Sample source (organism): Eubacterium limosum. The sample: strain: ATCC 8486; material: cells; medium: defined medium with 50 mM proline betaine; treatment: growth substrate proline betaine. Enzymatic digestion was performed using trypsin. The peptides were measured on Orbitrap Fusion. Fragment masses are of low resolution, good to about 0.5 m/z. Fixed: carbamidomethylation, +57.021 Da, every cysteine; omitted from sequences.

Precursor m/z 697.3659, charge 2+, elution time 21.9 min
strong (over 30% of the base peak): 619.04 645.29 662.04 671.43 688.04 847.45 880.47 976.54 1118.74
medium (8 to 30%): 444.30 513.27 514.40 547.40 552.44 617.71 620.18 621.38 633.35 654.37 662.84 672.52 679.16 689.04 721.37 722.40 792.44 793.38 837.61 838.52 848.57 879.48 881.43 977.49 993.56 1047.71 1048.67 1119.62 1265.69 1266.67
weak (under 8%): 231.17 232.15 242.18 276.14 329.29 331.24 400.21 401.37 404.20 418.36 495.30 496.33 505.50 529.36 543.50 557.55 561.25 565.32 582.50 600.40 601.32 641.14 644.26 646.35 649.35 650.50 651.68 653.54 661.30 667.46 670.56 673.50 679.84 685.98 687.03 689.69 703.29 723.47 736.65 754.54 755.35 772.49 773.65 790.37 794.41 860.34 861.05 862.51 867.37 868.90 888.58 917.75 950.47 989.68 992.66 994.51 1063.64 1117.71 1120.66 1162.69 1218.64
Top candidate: KFAAEGSCVIVGR
Match confidence: 99%
Modified residues: only the fixed ones | Elemental formula: C60H100N18O18S | Monoisotopic mass: 1392.7184 Da | Matched intensity: 35% | Cleavages seen: 10 of 12 | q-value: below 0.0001 | Organism: Eubacterium limosum | Residues the ladder does not order: S7-C8, G12-R13
Ions assigned: 232.15 [y2], 276.14 [b2], 329.29 [b3-H2O], 331.24 [y3], 400.21 [b4-H2O], 401.37 [b4-NH3], 418.36 [b4], 444.30 [y4], 529.36 [b5-H2O], 543.50 [y5], 547.40 [b5], 633.35 [y12(2+)], 688.04 [precursor-H2O(2+)], 772.49 [y7-H2O], 790.37 [y7], 847.45 [y8], 848.57 [y8 13C], 950.47 [b9], 976.54 [y9], 977.49 [y9 13C], 1047.71 [y10], 1048.67 [y10 13C], 1063.64 [b10], 1118.74 [y11], 1119.62 [y11 13C], 1162.69 [b11], 1265.69 [y12], 1266.67 [y12 13C]